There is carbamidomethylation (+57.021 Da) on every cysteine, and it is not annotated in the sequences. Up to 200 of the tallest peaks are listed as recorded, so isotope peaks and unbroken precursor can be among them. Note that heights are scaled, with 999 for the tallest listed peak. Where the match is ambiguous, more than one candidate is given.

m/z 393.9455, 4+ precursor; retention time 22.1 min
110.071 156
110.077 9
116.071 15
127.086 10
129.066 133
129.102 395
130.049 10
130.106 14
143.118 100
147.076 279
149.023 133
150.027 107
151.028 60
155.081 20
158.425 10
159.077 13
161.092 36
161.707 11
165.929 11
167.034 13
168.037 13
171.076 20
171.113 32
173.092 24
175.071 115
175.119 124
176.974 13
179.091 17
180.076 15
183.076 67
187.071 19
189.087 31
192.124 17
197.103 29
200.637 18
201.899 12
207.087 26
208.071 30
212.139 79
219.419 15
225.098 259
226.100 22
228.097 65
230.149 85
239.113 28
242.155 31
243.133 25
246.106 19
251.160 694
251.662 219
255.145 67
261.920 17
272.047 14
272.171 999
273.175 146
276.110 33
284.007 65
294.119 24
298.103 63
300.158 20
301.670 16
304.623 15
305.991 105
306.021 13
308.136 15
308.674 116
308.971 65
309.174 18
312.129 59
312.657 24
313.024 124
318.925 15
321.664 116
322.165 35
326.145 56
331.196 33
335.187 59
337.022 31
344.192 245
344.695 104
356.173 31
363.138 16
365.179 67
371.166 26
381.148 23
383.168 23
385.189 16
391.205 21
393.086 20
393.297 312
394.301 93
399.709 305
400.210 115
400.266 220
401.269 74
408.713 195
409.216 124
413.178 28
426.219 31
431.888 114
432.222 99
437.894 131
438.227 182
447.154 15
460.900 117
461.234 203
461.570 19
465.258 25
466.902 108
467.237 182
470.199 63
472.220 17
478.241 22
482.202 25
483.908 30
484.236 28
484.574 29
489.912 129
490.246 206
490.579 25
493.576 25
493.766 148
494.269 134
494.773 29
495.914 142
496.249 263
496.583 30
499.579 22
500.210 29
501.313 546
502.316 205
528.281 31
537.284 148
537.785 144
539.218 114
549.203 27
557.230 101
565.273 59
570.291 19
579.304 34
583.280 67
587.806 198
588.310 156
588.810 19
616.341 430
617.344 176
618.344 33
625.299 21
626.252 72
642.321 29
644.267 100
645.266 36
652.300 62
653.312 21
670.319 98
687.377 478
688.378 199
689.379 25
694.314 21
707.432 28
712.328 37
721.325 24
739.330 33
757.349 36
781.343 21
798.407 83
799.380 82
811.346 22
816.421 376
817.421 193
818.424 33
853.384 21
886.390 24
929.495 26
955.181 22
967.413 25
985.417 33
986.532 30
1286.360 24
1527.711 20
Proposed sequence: SSSHTSGIEADTKPR
Est. probability: 99%
PTMs: none
Mass error: -0.7 ppm
Protein: FERM domain-containing protein 6 (FRMD6, Q96NE9)
Residues: 390-404
Measured neutral mass: 1571.753 Da
Stretches of unproven order: none
Fragment annotation:
m/z 175.119: y1
m/z 272.171: y2
m/z 400.266: y3
m/z 200.637: y3^2
m/z 501.313: y4
m/z 251.160: y4^2
m/z 616.341: y5
m/z 308.674: y5^2
m/z 687.377: y6
m/z 344.192: y6^2
m/z 816.421: y7
m/z 408.713: y7^2
m/z 465.258: y8^2
m/z 986.532: y9
m/z 493.766: y9^2
m/z 537.284: y10^2
m/z 587.806: y11^2
m/z 437.894: y12^3
m/z 466.902: y13^3
m/z 495.914: y14^3
m/z 175.071: b2
m/z 500.210: b5
m/z 644.267: b7
m/z 757.349: b8
m/z 886.390: b9
m/z 255.145: y2-NH3
m/z 192.124: y3-NH3^2
m/z 242.155: y4-H2O^2
m/z 300.158: y5-NH3^2
m/z 335.187: y6-H2O^2
m/z 798.407: y7-H2O
m/z 399.709: y7-H2O^2
m/z 528.281: y10-H2O^2
m/z 381.148: b4-H2O
m/z 482.202: b5-H2O
m/z 626.252: b7-H2O
m/z 739.330: b8-H2O
m/z 147.076: a2
m/z 143.118: int(GI-CO)
m/z 159.077: int(AD-CO)
m/z 161.092: int(TS-CO)
m/z 171.076: int(TS-H2O)
m/z 171.113: int(GI)
m/z 187.071: int(AD)
m/z 189.087: int(TS)
m/z 197.103: int(SH-CO)
m/z 207.087: int(SH-H2O)
m/z 212.139: int(TK-H2O)
m/z 225.098: int(SH)
m/z 228.097: int(TSG-H2O)
m/z 230.149: int(TK)
m/z 239.113: int(HT)
m/z 243.133: int(IE)
m/z 246.106: int(TSG)
m/z 294.119: int(SSH-H2O)
m/z 308.136: int(SHT-H2O)
m/z 312.129: int(SSH)
m/z 326.145: int(SHT)
m/z 383.168: int(HTSG)
m/z 413.178: int(SSHT)
m/z 110.071: H immonium
m/z 226.100: int(SH)+i
m/z 251.662: y4^2+i
m/z 273.175: y2+i
m/z 309.174: y5^2+i
m/z 344.695: y6^2+i
m/z 400.210: y7-H2O^2+i
m/z 401.269: y3+i
m/z 409.216: y7^2+i
m/z 438.227: y12^3+i
m/z 467.237: y13^3+i
m/z 494.269: y9^2+i
m/z 494.773: y9^2+2i
m/z 502.316: y4+i
m/z 537.785: y10^2+i
m/z 588.310: y11^2+i
m/z 588.810: y11^2+2i
m/z 617.344: y5+i
m/z 618.344: y5+2i
m/z 645.266: b7+i
m/z 688.378: y6+i
m/z 689.379: y6+2i
m/z 817.421: y7+i
m/z 818.424: y7+2i

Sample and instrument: Origin (species): Homo sapiens. Fragmentation type: HCD.